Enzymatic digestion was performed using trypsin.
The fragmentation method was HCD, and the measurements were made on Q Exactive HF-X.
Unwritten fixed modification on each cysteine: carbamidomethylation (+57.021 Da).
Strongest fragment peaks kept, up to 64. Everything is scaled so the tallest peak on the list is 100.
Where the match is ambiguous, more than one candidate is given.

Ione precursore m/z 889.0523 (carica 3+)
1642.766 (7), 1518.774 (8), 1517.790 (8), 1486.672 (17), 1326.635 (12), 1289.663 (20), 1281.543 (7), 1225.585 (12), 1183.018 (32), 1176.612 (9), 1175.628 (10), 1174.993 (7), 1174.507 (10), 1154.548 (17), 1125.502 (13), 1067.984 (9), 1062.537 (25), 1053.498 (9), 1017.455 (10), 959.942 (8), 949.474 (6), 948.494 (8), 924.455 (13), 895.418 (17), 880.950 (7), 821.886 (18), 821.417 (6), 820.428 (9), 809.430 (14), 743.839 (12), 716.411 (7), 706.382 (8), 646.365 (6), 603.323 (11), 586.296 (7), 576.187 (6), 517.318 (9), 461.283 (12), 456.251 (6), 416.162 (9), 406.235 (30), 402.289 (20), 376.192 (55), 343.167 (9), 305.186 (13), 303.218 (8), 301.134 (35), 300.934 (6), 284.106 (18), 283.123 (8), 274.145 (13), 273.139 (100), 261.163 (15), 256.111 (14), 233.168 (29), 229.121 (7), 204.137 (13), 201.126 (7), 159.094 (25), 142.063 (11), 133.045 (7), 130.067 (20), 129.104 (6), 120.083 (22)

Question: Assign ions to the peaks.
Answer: 303.22: y2+; 402.29: y3+; 517.32: y4+; 646.37: y5+; 809.43: y6+; 924.46: y7+; 1053.50: y8+; 1154.55: y9+; 1225.59: y10+; 1326.64: y11+; 1486.67: y12+; 743.84: y12++; 1642.77: y14+; 821.89: y14++; 895.42: y15++; 959.94: y16++; 1017.46: y17++; 1067.98: y18++; 1125.50: y19++; 1183.02: y20++; 301.13: b2+; 416.16: b3+; 129.10: y1-H2O+; 1174.51: y20-NH3++; 283.12: b2-H2O+; 284.11: b2-NH3+; 273.14: a2+; 274.15: TAT internal; 120.08: F immonium; 133.05: C(cam) immonium; 159.09: W immonium

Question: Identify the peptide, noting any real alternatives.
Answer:
1. NWDDTDEFGVCTATEDYEDVRK - confident, 99%

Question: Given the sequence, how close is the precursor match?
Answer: Since the calculated m/z is 889.0380, the error works out to +16.1 ppm.